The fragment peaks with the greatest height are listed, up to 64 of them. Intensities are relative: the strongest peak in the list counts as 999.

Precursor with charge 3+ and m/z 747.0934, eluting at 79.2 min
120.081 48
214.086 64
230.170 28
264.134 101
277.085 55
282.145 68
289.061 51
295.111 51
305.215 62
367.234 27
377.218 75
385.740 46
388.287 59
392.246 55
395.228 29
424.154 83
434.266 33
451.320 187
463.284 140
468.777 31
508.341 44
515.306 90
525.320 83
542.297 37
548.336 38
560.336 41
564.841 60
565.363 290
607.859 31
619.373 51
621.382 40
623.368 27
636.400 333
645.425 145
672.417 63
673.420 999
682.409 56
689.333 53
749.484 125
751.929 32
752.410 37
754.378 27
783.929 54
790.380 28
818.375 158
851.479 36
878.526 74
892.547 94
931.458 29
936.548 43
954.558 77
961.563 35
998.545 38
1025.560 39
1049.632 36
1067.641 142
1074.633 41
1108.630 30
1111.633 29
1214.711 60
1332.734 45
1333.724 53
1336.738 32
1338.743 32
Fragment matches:
ion	m/z
y1 +K(+304.21)	451.320
y2 +N	565.363
y3 +A	636.400
y4 +L	749.484
y5 +E	878.526
y6 +M(+15.99)	1025.560
y11²⁺	783.929
b1 +(+304.21)-S	392.246
b2 +A	463.284
b3 +P	560.336
b4 +L	673.420
b7 +PPS	954.558
b8 +I	1067.641
b9 +F	1214.711
y2-NH3	548.336
y3-NH3	619.373
y6-CH4SO	961.563
y7-CH4SO	1108.630
y11-CH4SO²⁺	751.929
b7-H2O	936.548
b8-H2O	1049.632
a4	645.425
internal PPS-H2O	264.134
internal M(+15.99)E	277.085
internal PPS	282.145
internal FM(+15.99)	295.111
internal LPPS	395.228
internal FM(+15.99)E	424.154
internal PPSIF	542.297
internal PPSIFM(+15.99)	689.333
immonium F	120.081
intact tag	305.215
Leading candidate: (+304.21)-SAPLPPSIFM(+15.99)ELANK(+304.21)
Chance of being right: 0.99
Modifications: a TMTpro tag on the N-terminus, oxidation on M10 and a TMTpro tag on K15; Molecular formula: C90[13C]14H169N19[15N]4O28S; Monoisotopic mass: 2238.2579 Da; Bond coverage: 12 of 14; From protein: Farnesyl pyrophosphate synthase (Fdps, Q920E5); Measured neutral mass: 2238.258 Da; Order not shown by the fragments: P5-S7

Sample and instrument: Sample source (organism): Mus musculus. The sample: extract: streptavidin-enriched biotinylated proteins; fraction: fraction 10. Digestion protease: trypsin. The data were collected using HCD fragmentation.